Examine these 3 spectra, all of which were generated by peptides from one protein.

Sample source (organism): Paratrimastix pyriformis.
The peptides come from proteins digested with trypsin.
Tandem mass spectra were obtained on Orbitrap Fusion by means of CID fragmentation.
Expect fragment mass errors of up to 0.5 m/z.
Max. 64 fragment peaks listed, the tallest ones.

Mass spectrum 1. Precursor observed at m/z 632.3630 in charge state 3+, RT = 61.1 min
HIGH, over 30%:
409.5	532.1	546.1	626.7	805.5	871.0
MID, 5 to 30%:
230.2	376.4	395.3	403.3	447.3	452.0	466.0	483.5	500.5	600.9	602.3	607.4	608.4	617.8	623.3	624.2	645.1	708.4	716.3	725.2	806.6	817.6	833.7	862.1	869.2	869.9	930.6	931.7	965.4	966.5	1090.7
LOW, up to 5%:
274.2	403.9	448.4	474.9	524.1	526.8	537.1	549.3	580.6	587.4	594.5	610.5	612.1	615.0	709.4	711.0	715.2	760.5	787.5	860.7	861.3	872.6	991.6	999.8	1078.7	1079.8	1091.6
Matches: {"[TMT6plex]-K[TMT6plex]TEIC[Carbamidomethyl]PTC[Carbamidomethyl]AK[TMT6plex]": 0.99}
Peak assignments: 376.4 [y1], 403.3 [y5²⁺], 409.5 [b3²⁺], 447.3 [y2], 448.4 [y2 13C], 466.0 [b4²⁺], 483.5 [y6²⁺], 546.1 [b5²⁺], 587.4 [b1], 594.5 [b6²⁺], 607.4 [y3], 608.4 [y3 13C], 626.7 [precursor-H2O³⁺], 645.1 [b7²⁺], 708.4 [y4], 709.4 [y4 13C], 760.5 [b9²⁺], 787.5 [y5-H2O], 805.5 [y5], 806.6 [y5 13C], 817.6 [b3], 930.6 [b4], 931.7 [b4 13C], 965.4 [y6], 966.5 [y6 13C], 1078.7 [y7], 1090.7 [b5], 1091.6 [b5 13C]

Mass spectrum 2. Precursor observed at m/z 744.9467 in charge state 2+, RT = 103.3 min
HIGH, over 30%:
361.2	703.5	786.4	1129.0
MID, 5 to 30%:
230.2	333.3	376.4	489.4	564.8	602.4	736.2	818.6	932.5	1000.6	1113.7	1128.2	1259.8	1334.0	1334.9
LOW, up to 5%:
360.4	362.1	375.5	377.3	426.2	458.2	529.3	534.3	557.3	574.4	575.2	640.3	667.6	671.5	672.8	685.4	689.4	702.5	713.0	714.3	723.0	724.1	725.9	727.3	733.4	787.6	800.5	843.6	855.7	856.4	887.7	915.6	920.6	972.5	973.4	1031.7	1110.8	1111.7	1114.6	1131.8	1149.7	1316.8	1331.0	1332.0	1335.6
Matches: {"[TMT6plex]-MPVNDTLLK[TMT6plex]": 0.99}
Peak assignments: 333.3 [a1], 361.2 [b1], 362.1 [b1 13C], 376.4 [y1], 377.3 [y1 13C], 489.4 [y2], 557.3 [b3], 564.8 [y8²⁺], 602.4 [y3], 671.5 [b4], 703.5 [y4], 736.2 [precursor-H2O²⁺], 786.4 [b5], 787.6 [b5 13C], 800.5 [y5-H2O], 818.6 [y5], 932.5 [y6], 1000.6 [b7], 1031.7 [y7], 1110.8 [y8-H2O], 1113.7 [b8], 1114.6 [b8 13C], 1129.0 [y8]

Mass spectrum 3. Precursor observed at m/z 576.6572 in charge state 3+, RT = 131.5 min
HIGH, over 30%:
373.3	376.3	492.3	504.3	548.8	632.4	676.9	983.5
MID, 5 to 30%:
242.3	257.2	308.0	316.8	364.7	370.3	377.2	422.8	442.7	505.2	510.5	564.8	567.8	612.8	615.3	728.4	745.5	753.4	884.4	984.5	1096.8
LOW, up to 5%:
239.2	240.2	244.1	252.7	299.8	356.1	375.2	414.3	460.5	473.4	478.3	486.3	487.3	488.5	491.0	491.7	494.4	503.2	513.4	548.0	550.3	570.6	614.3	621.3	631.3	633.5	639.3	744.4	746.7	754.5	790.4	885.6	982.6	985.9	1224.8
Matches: {"[TMT6plex]-DFFNMVIQQK[TMT6plex]": 0.99}
Peak assignments: 252.7 [y2²⁺], 316.8 [y3²⁺], 373.3 [y4²⁺], 376.3 [y1], 377.2 [y1 13C], 422.8 [y5²⁺], 442.7 [b5²⁺], 486.3 [y2-H2O], 487.3 [y2-NH3], 492.3 [b2 or b6²⁺], 504.3 [y2], 505.2 [y2 13C], 548.8 [b7²⁺], 612.8 [b8²⁺], 614.3 [y3-H2O], 615.3 [y3-NH3], 621.3 [b3-H2O], 632.4 [y3], 633.5 [y3 13C], 639.3 [b3], 676.9 [b9²⁺], 745.5 [y4], 753.4 [b4], 754.5 [b4 13C], 884.4 [b5], 885.6 [b5 13C], 983.5 [b6], 984.5 [b6 13C]

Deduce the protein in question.
Pre-mRNA-splicing factor RBM22 (PAPYR_4879, A0ABQ8UN12).

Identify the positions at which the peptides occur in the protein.
KTEICPTCAK (57-66), DFFNMVIQQK (110-119), MPVNDTLLK (136-144).

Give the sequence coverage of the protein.
Together they cover 29 out of 474 residues (6%).